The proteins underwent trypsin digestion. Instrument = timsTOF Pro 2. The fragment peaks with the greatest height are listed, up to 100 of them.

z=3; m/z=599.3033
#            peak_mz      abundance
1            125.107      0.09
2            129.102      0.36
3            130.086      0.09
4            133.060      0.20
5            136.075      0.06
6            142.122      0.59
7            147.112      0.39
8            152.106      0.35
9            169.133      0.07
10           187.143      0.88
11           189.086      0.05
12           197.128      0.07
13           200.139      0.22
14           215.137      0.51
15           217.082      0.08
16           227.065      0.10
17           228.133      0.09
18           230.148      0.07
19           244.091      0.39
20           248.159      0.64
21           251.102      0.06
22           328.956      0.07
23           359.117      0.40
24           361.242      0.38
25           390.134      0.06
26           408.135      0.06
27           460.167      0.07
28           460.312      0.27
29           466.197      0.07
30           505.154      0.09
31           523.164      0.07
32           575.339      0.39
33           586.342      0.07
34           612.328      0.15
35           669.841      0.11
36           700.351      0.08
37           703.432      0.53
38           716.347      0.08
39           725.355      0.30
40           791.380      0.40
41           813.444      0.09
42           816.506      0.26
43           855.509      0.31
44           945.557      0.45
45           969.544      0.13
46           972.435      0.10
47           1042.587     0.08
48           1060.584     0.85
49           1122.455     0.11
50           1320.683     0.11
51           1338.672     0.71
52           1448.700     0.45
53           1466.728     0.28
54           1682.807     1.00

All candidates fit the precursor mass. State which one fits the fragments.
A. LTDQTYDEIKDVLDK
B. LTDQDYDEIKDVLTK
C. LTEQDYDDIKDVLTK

B (LTDQDYDEIKDVLTK).

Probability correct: 99%
Assigned peaks: y(1)-H2O (129.102); y(1)-NH3 (130.086); imm. Y (136.075); y(1) (147.112); a(2) (187.143); int. TD-CO (189.086); b(2)-H2O (197.128); b(2) (215.137); int. TD (217.082); y(2)-H2O (230.148); int. DQ (244.091); y(2) (248.159); int. DQD (359.117); y(3) (361.242); int. YDE (408.135); int. TDQD (460.167); y(4) (460.312); int. DYDE (523.164); y(5) (575.339); y(10)++ (612.328); y(11)++ (669.841); y(6) (703.432); y(12)-NH3++ (725.355); y(13)++ (791.380); y(7) (816.506); y(8) (945.557); y(9) (1060.584); y(11) (1338.672); y(12) (1466.728); y(14) (1682.807)